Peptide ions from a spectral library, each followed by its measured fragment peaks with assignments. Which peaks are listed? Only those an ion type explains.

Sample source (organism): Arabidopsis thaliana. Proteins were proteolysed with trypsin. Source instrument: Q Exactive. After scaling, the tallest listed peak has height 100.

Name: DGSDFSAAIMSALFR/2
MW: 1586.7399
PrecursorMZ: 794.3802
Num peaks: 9
357.1002 10 b4-H2O
375.1176 15 b4
593.3435 11 y5
724.3862 53 y6
837.4719 46 y7
908.5058 67 y8
979.5409 59 y9
1066.5697 100 y10
1213.6387 32 y11
Match confidence: 99%

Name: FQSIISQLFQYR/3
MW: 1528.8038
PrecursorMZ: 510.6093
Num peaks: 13
345.1523 22 b3-H2O
363.1677 18 b3
449.2176 9 y3-NH3
466.2406 34 y3
476.2596 17 b4
571.3212 6 b5-H2O
589.3375 6 b5
613.3083 100 y4
726.3972 60 y5
837.4276 15 y6-NH3
854.4506 12 y6
924.4530 12 y7-NH3
941.4850 18 y7
Match confidence: 99%